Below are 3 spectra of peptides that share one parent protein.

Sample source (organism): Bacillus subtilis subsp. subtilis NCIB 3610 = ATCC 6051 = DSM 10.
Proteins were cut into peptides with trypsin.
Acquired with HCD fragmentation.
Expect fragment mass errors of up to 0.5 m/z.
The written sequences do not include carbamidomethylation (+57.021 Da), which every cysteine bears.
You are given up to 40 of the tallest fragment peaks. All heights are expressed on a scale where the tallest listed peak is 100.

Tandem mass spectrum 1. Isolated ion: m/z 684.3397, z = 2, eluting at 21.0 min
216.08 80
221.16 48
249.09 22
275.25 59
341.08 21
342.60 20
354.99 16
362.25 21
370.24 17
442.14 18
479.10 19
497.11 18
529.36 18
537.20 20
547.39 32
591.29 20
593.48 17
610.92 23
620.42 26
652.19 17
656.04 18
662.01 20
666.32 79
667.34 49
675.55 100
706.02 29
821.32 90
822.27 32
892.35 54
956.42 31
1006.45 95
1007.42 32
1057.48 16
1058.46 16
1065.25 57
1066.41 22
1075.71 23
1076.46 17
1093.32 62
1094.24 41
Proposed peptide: FTWRDDANSKK
Estimated confidence: 99%
Also possible: none close
Fragment assignments:
221.16 → a(2)
249.09 → b(2)
275.25 → y(2)
362.25 → y(3)
529.36 → y(5)-H2O
547.39 → y(5)
591.29 → b(4)
610.92 → y(10)(2+)
675.55 → p-H2O(2+)
821.32 → b(6)
822.27 → b(6) M+1
892.35 → b(7)
1006.45 → b(8)
1007.42 → b(8) M+1
1076.46 → b(9)-NH3
1093.32 → b(9)
1094.24 → b(9) M+1

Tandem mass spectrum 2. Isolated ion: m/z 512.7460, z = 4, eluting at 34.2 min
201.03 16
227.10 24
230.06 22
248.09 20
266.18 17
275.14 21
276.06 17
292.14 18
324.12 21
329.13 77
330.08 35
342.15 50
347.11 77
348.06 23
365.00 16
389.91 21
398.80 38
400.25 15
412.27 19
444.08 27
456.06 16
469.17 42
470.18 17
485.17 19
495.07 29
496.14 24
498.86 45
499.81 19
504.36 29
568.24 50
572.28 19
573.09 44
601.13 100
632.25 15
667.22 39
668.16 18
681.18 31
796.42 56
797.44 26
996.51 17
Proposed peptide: CSVPEDCGFSIEVVGHKK
Estimated confidence: 99%
Also possible: none close
Fragment assignments:
248.09 → b(2)
275.14 → y(2)
347.11 → b(3)
398.80 → y(7)(2+)
412.27 → y(3)
444.08 → b(4)
469.17 → y(4)
470.18 → y(4) M+1
498.86 → y(9)(2+)
568.24 → y(5)
572.28 → y(10)(2+)
573.09 → b(5)
601.13 → y(11)(2+) or y(16)(3+)
667.22 → y(6)
668.16 → y(6) M+1
681.18 → y(12)(2+)
796.42 → y(7)
797.44 → y(7) M+1
996.51 → y(9)

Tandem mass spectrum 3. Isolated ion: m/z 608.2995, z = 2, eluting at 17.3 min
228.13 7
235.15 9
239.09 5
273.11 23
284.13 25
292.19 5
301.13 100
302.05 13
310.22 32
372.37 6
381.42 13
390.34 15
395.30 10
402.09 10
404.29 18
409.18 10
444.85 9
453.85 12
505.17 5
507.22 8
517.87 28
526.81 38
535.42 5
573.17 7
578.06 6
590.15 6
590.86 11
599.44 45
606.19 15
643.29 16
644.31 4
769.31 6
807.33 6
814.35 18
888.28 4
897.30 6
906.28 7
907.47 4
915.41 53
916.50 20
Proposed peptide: YHTGNPHVYK
Estimated confidence: 99%
Also possible: none close
Fragment assignments:
273.11 → a(2)
292.19 → y(2)-H2O
301.13 → b(2)
310.22 → y(2)
402.09 → b(3)
404.29 → b(7)(2+)
409.18 → y(3)
453.85 → b(8)(2+)
517.87 → y(9)-H2O(2+)
526.81 → y(9)(2+)
573.17 → b(5)
599.44 → p-H2O(2+)
643.29 → y(5)
644.31 → y(5) M+1
807.33 → b(7)
814.35 → y(7)
888.28 → b(8)-H2O
906.28 → b(8)
907.47 → b(8) M+1
915.41 → y(8)
916.50 → y(8) M+1

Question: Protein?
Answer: Glucose-6-phosphate 3-dehydrogenase (ntdC, O07564).

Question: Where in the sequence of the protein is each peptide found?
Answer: FTWRDDANSKK (159-169), CSVPEDCGFSIEVVGHKK (239-256), YHTGNPHVYK (260-269).

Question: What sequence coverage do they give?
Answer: 11% of the sequence (39 out of 350 residues).